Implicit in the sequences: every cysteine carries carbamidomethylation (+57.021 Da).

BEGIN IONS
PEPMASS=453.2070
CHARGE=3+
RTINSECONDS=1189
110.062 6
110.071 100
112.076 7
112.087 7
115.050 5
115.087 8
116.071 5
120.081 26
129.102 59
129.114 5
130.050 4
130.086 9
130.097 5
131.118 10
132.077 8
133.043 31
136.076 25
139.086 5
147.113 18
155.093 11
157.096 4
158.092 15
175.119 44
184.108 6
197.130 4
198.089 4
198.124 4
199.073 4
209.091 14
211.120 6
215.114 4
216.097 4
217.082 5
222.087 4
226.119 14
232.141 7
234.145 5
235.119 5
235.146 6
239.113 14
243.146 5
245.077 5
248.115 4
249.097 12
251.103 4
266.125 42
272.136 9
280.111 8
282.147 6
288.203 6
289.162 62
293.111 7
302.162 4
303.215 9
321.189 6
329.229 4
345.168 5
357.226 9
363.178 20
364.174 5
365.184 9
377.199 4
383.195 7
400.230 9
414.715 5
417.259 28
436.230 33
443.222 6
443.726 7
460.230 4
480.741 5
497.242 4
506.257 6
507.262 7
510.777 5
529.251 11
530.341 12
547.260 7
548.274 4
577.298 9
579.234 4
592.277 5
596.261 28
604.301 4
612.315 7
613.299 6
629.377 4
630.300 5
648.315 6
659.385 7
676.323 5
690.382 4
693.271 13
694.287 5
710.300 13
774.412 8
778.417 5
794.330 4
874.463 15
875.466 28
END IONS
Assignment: HQPPSTNCFGGR
Chance of being right: 99%
Chemical formula: C56H84N20O18S; Precursor error: -0.1 ppm; Matched intensity: 51%; Cleavages seen: 10 of 11; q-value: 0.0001; Protein: NEDD4-like E3 ubiquitin-protein ligase WWP2 (WWP2, O00308); Protein positions: 179-190; Organism: Homo sapiens; Residues whose order the peaks leave open: H1-Q2
Marked peaks:
* 175.119 = y1
* 232.141 = y2
* 289.162 = y3
* 436.230 = y4
* 596.261 = y5
* 710.300 = y6
* 266.125 = b2
* 363.178 = b3
* 460.230 = b4
* 547.260 = b5
* 648.315 = b6
* 158.092 = y1-17
* 215.114 = y2-17
* 272.136 = y3-17
* 579.234 = y5-17
* 693.271 = y6-17
* 794.330 = y7-17
* 248.115 = b2-18
* 249.097 = b2-17
* 345.168 = b3-18
* 529.251 = b5-18
* 630.300 = b6-18
* 115.050 = internal-GG
* 198.089 = internal-TN-18
* 198.124 = internal-QP-28
* 216.097 = internal-TN
* 226.119 = internal-QP
* 282.147 = internal-PPS
* 383.195 = internal-PPST
* 110.071 = imm H
* 112.087 = imm R-17
* 120.081 = imm F
* 129.114 = imm R
* 133.043 = imm C(cam)

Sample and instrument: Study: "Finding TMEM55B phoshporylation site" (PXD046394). The sample was obtained from Homo sapiens. Sample details: strain: U2OS; material: cells; genotype: TMEM55B wild type-GFP expression (adenovirus); extract: GFP pull-down, gel band, chymotrypsin digest. Note that the data were acquired on Orbitrap Fusion Lumos with HCD fragmentation.